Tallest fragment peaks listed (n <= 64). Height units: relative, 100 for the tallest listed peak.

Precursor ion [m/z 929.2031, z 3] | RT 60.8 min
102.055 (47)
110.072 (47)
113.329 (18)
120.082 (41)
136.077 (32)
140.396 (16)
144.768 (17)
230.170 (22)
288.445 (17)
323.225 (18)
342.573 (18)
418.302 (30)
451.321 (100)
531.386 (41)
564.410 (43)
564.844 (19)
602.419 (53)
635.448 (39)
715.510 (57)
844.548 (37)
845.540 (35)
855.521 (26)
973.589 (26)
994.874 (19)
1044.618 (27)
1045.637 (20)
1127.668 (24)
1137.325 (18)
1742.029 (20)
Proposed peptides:
1. [TMTpro]-LLALEEATLSTDLQQGYALK[TMTpro] [near certain, 99%]
Formula: C113[13C]14H211N25[15N]4O39
Calculated mass: 2784.5770 Da
Explained intensity: 63%
Bond coverage: 11 of 19
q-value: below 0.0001
Protein: E3 ubiquitin-protein ligase UBR4 (Ubr4, A2AN08)
Measured neutral mass: 2784.587 Da
Order taken from the database: T8-Q15, G16-Y17
Marked peaks: 102.06 [immonium E] | 136.08 [immonium Y] | 418.30 [b1] | 451.32 [y1] | 531.39 [b2] | 564.41 [y2] | 602.42 [b3] | 635.45 [y3] | 715.51 [b4] | 844.55 [b5] | 855.52 [y5] | 973.59 [b6] | 1044.62 [b7] | 1127.67 [b8-18]

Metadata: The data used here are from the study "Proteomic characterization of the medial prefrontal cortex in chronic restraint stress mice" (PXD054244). Species: Mus musculus. The sample: material: medial prefrontal cortex. Digestion enzyme: trypsin. The mass spectrometer used for acquisition was Orbitrap Fusion Lumos.